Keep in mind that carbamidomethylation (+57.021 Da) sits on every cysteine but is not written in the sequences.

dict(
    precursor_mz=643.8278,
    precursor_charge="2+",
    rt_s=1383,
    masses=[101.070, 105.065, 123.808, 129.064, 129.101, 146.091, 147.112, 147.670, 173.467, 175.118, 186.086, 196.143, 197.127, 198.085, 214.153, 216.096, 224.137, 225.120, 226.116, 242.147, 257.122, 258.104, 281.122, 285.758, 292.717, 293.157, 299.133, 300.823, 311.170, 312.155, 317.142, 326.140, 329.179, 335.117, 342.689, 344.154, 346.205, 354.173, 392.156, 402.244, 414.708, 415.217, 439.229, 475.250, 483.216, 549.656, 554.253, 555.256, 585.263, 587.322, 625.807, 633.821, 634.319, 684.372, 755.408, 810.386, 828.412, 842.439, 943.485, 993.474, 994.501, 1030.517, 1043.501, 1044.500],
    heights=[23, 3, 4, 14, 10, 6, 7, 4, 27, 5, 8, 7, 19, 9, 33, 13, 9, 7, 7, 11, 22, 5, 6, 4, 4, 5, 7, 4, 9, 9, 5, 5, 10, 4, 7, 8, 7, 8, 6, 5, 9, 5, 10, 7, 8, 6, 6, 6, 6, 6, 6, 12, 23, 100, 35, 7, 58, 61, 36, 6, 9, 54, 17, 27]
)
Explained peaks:
| m/z | ion |
|---|---|
| 175.12 | y1 +R |
| 402.24 | y3 +VQ |
| 587.32 | y5 +AN |
| 684.37 | y6 +P |
| 342.69 | y6 2+ |
| 755.41 | y7 +A |
| 842.44 | y8 +S |
| 943.49 | y9 +T |
| 1030.52 | y10 +S |
| 129.06 | b2 +AG |
| 257.12 | b3 +Q |
| 344.15 | b4 +S |
| 326.14 | b4-H2O |
| 585.26 | b7-H2O |
| 101.07 | a2 |
| 186.09 | int GQ |
| 198.09 | int QS-H2O |
| 216.10 | int QS |
| 299.13 | int QST-H2O |
| 317.14 | int QST |
| 354.17 | int APAN |
Rank 1: AGQSTSAPANVQR
Match probability: 99%
Lower-ranked matches: none
PTMs: none
Calculated mass: 1285.6375 Da
Precursor error: +2.8 ppm
Backbone bonds with an ion: 9 of 12
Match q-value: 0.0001
Protein: Aminoacyl tRNA synthase complex-interacting multifunctional 2-like isoform X2 (ROHU_012295, A0A498NC19)
Position in protein: 382-394
Precursor neutral mass: 1285.641 Da
Order not fixed by the main ion series: A1-G2, A9-N10, V11-Q12

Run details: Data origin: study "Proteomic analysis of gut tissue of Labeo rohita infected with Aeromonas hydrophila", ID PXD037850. Sample from Labeo rohita. Conditions of this sample: material: intestine tissue; treatment: vehicle (PBS injection); time: 48 hours post infection. The protein sample was treated with trypsin for digestion. Data were collected with HCD fragmentation on Orbitrap Fusion.